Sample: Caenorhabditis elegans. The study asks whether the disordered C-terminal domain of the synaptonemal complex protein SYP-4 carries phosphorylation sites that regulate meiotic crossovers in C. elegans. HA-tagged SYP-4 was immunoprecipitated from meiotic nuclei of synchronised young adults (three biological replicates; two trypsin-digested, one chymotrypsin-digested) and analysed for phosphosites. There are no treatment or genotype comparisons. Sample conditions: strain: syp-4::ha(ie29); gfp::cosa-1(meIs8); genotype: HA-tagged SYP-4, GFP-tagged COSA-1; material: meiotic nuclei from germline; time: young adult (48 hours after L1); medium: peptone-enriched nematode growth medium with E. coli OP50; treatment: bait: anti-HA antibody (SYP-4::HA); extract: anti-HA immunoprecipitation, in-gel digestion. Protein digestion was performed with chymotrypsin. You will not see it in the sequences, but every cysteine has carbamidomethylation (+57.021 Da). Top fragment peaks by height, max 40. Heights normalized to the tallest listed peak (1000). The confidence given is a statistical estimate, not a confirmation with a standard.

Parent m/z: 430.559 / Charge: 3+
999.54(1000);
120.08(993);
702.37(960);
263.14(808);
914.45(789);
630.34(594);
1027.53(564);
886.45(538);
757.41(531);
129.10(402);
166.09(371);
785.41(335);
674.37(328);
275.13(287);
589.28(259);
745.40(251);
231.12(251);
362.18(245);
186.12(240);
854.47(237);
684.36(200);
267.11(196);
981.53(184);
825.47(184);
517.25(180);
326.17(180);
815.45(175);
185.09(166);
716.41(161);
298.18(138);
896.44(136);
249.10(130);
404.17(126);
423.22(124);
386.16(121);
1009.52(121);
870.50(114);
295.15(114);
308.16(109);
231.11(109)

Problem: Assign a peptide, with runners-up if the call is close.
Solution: (-17.03)-QTIGKHHELPF - 99%

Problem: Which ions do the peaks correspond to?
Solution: a9 = 999.54; imm. F = 120.08; y2 = 263.14; b8 = 914.45; b6-H2O = 630.34; b9 = 1027.53; a8 = 886.45; a7 = 757.41; y1 = 166.09; b7 = 785.41; internal-HH = 275.13; internal-GK = 186.12; internal-HE = 267.11; internal-HHEL = 517.25; b3 = 326.17; a2 = 185.09; a3 = 298.18; b8-H2O = 896.44; internal-HE-H2O = 249.10; internal-HHE = 404.17; internal-HHE-H2O = 386.16; b9-H2O = 1009.52; b3-H2O = 308.16

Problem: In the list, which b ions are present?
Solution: b3, b7, b8 and b9.

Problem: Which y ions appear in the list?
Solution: y1 and y2.